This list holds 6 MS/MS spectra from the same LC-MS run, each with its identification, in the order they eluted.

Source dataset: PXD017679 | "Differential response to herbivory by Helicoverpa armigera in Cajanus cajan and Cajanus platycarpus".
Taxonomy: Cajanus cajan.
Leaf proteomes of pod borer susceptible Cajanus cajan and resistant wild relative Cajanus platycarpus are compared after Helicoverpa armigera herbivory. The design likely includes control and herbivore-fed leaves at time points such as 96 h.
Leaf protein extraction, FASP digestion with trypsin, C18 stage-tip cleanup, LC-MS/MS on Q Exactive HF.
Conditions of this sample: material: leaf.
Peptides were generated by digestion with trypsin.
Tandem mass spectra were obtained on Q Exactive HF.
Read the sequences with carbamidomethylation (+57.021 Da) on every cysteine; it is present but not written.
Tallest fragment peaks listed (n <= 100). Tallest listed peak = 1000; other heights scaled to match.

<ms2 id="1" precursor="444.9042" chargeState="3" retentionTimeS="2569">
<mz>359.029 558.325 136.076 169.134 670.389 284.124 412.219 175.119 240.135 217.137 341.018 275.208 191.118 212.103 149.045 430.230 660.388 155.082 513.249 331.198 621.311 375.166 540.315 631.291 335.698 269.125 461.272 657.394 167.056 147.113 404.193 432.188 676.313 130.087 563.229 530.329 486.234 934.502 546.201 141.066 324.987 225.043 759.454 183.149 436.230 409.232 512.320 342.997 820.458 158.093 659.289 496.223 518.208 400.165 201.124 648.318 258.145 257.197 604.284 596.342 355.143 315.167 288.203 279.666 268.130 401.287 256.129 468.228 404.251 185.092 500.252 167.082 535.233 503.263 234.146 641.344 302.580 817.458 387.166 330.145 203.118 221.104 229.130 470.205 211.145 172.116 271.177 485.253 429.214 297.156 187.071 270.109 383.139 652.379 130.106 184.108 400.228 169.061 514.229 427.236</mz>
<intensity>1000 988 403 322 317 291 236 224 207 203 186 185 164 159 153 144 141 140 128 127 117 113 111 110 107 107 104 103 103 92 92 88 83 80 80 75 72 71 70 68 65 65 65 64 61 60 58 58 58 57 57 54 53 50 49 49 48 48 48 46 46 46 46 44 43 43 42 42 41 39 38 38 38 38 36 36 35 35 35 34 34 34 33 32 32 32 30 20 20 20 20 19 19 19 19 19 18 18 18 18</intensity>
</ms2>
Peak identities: {"y1-NH3": 130.087, "imm Y": 136.076, "y1": 147.113, "a2": 217.137, "y2-H2O": 257.197, "internal GPN": 269.125, "y2": 275.208, "y5(2+)": 279.666, "internal PGE": 284.124, "internal GEK-H2O": 297.156, "internal GEK": 315.167, "internal PNY": 375.166, "internal MGPN": 400.165, "y3": 404.251, "internal PGEK": 412.219, "internal GPNY": 432.188, "y4": 461.272, "a5": 485.253, "b5-NH3": 496.223, "b5": 513.249, "y5-H2O": 540.315, "y5": 558.325, "a6": 648.318, "y6": 657.394, "b6-NH3": 659.289, "b6": 676.313, "y7": 820.458, "y8": 934.502}
Match: IMGPNYVPGEKK
Est. probability: 0.99

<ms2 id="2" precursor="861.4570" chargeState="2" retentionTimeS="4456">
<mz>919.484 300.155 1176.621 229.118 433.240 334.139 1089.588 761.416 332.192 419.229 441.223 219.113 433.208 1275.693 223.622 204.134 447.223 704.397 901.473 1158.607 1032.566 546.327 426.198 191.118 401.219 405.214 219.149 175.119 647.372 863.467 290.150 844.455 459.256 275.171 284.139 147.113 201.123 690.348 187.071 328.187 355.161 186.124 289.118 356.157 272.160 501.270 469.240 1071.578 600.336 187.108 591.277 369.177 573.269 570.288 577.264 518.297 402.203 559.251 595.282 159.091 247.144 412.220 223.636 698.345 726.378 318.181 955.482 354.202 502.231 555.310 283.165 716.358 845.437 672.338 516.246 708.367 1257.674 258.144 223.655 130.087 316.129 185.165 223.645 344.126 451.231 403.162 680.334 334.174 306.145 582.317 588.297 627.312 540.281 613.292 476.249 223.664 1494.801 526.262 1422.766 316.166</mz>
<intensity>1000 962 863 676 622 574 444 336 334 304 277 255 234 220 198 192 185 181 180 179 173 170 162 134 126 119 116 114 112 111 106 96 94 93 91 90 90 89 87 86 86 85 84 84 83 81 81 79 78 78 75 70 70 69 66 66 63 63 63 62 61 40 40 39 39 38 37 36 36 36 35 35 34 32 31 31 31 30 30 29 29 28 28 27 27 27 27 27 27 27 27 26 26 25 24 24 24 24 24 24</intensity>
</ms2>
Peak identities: {"y1-NH3": 130.087, "y1": 147.113, "y2-H2O": 186.124, "internal DA": 187.071, "y2-NH3": 187.108, "internal AF-CO": 191.118, "a2": 201.123, "y2": 204.134, "internal AF": 219.113, "internal FV-CO": 219.149, "b2": 229.118, "internal FV": 247.144, "y3-NH3": 258.144, "a3": 272.160, "y3": 275.171, "b3": 300.155, "internal FVS-H2O": 316.166, "internal AFV": 318.181, "y4": 332.192, "internal DAF": 334.139, "internal FVS": 334.174, "internal AFVS": 405.214, "a4": 419.229, "internal DAFV": 433.208, "y5": 433.240, "b4": 447.223, "y6": 546.327, "y7": 647.372, "b7-H2O": 672.338, "b7": 690.348, "y8": 704.397, "y9": 761.416, "y10-H2O": 844.455, "y10-NH3": 845.437, "y11-H2O": 901.473, "y11": 919.484, "y12": 1032.566, "y13-H2O": 1071.578, "y13": 1089.588, "y14-H2O": 1158.607, "y14": 1176.621, "y15-H2O": 1257.674, "y15": 1275.693, "y16": 1422.766}
Match: IDAFVSGIGTGGTITGAGK
Est. probability: 0.99

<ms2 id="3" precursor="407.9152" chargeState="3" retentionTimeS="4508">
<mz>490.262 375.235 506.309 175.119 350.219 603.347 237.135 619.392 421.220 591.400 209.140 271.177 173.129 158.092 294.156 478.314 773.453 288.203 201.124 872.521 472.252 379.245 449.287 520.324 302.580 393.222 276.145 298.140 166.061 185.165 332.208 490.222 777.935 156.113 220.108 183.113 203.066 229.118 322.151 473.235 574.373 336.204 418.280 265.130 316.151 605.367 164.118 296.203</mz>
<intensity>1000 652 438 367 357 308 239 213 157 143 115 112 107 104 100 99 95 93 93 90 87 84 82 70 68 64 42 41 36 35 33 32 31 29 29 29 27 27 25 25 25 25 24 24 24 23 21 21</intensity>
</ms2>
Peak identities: {"y1-NH3": 158.092, "internal SL-CO": 173.129, "y1": 175.119, "internal SL-H2O": 183.113, "a2": 185.165, "internal SL": 201.124, "internal DS": 203.066, "internal VH-CO": 209.140, "internal LD": 229.118, "internal VH": 237.135, "y2-NH3": 271.177, "y2": 288.203, "internal HVG": 294.156, "internal LDS-H2O": 298.140, "internal LDS": 316.151, "b3-H2O": 332.208, "internal VHV": 336.204, "b3": 350.219, "y3": 375.235, "internal VHVG": 393.222, "b4": 449.287, "y4-H2O": 472.252, "y4-NH3": 473.235, "a5": 478.314, "y4": 490.262, "b5": 506.309, "a6": 591.400, "y5": 603.347, "b6": 619.392, "y7": 773.453, "y8": 872.521}
Match: IVHVGILDSLR
Est. probability: 0.99

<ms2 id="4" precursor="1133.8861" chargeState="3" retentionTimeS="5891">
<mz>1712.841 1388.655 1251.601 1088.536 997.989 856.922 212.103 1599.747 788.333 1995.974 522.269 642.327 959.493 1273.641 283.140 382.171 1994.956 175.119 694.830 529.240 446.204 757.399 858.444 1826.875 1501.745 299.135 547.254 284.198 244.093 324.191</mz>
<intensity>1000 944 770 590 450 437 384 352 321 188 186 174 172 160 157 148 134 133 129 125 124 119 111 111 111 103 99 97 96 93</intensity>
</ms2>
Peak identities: {"y1": 175.119, "internal PN": 212.103, "internal EN": 244.093, "internal NPA": 283.140, "internal PNS": 299.135, "b4-H2O": 382.171, "internal PNSF": 446.204, "b5-H2O": 529.240, "b5": 547.254, "b6-H2O": 642.327, "y11(2+)": 694.830, "y6": 757.399, "y14(2+)": 856.922, "y7": 858.444, "y8": 959.493, "y17(2+)": 997.989, "y9": 1088.536, "y10": 1251.601, "y11": 1388.655, "y12": 1501.745, "y14": 1712.841, "y15": 1826.875, "y17": 1994.956, "y17 M+1": 1995.974}
Match: TPNSFLLNQFENPANPNIHYETTGPEIWR
Est. probability: 0.90

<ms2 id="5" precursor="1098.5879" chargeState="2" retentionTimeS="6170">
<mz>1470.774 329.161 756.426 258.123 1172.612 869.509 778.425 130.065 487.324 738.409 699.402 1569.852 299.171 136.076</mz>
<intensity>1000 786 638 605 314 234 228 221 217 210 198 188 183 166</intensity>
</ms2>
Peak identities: {"b2": 258.123, "internal AIN": 299.171, "b3": 329.161, "y4": 487.324, "y6": 699.402, "y7-H2O": 738.409, "y7": 756.426, "y8": 869.509, "y11": 1172.612, "y14": 1470.774, "y15": 1569.852}
Match: WAAINAVGQLSTDLGPDLQVK
Est. probability: 0.90

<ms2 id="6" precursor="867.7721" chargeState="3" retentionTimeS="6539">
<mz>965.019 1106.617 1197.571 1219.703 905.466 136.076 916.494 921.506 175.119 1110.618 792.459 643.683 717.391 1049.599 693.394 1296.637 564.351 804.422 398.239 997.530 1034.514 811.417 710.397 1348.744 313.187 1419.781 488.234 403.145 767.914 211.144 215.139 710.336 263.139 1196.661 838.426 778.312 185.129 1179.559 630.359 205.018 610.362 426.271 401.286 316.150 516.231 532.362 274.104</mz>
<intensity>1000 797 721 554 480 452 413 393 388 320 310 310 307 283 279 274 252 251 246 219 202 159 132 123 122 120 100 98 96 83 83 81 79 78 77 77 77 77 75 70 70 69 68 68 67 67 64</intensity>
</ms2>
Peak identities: {"imm Y": 136.076, "y1": 175.119, "y5": 630.359, "y6": 717.391, "y7": 804.422, "y8": 905.466, "y9": 1034.514, "y10-H2O": 1179.559, "y10": 1197.571, "y11": 1296.637}
Match: VSSTETGVIFGNIVYETSSNVLER
Est. probability: 0.90